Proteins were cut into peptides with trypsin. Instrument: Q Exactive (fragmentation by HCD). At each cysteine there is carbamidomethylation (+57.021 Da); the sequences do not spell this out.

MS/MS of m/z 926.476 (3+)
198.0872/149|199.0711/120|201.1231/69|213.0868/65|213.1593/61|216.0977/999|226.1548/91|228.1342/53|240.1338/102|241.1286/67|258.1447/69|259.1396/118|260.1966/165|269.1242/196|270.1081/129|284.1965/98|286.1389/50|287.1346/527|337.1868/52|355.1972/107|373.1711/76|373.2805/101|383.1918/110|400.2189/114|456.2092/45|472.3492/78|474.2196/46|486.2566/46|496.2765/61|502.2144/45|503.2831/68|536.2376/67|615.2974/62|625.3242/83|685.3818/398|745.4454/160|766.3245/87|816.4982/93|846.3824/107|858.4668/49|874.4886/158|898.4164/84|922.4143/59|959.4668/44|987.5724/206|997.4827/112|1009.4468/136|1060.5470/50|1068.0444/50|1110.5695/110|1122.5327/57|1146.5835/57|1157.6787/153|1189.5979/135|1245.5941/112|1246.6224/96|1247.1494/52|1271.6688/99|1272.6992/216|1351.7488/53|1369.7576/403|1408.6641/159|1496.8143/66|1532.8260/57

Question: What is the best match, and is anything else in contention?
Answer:
* NTAISGVTEKEDYPDGILESGEVIIK (prob. 0.99)

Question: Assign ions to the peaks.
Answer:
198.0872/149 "b2-H2O"|199.0711/120 "b2-NH3"|201.1231/69 "internal IS"|213.0868/65 "internal PD"|213.1593/61 "internal VI"|216.0977/999 "b2"|226.1548/91 "unassigned"|228.1342/53 "unassigned"|240.1338/102 "internal EK-H2O"|241.1286/67 "unassigned"|258.1447/69 "internal EK"|259.1396/118 "a3"|260.1966/165 "y2"|269.1242/196 "b3-H2O"|270.1081/129 "b3-NH3"|284.1965/98 "internal GIL"|286.1389/50 "internal DGI"|287.1346/527 "b3"|337.1868/52 "unassigned"|355.1972/107 "unassigned"|373.1711/76 "internal KED"|373.2805/101 "y3"|383.1918/110 "b4-NH3"|400.2189/114 "b4"|456.2092/45 "unassigned"|472.3492/78 "y4"|474.2196/46 "unassigned"|486.2566/46 "unassigned"|496.2765/61 "internal PDGIL"|502.2144/45 "internal EKED"|503.2831/68 "unassigned"|536.2376/67 "internal KEDY"|615.2974/62 "unassigned"|625.3242/83 "b7-H2O"|685.3818/398 "y13++"|745.4454/160 "y7"|766.3245/87 "unassigned"|816.4982/93 "unassigned"|846.3824/107 "unassigned"|858.4668/49 "unassigned"|874.4886/158 "y8"|898.4164/84 "unassigned"|922.4143/59 "unassigned"|959.4668/44 "unassigned"|987.5724/206 "y9"|997.4827/112 "unassigned"|1009.4468/136 "unassigned"|1060.5470/50 "unassigned"|1068.0444/50 "y19++"|1110.5695/110 "unassigned"|1122.5327/57 "unassigned"|1146.5835/57 "unassigned"|1157.6787/153 "y11"|1189.5979/135 "y22++"|1245.5941/112 "b12"|1246.6224/96 "unassigned"|1247.1494/52 "unassigned"|1271.6688/99 "unassigned"|1272.6992/216 "y12"|1351.7488/53 "y13-H2O"|1369.7576/403 "y13"|1408.6641/159 "b13"|1496.8143/66 "unassigned"|1532.8260/57 "y14"

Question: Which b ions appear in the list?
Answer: b2, b3, b4, b12 and b13.

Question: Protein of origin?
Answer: Glucose-1-phosphate adenylyltransferase (glgC, C7G8C3), residues 397 to 422; number of other genes with the same peptide: 1.

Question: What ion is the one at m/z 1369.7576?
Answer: m/z 1369.7576 is y13: the last 13 residues (PDGILESGEVIIK), charge 1+.

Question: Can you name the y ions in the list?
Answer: y2, y3, y4, y7, y8, y9, y11, y12, y13, y14, y19 and y22.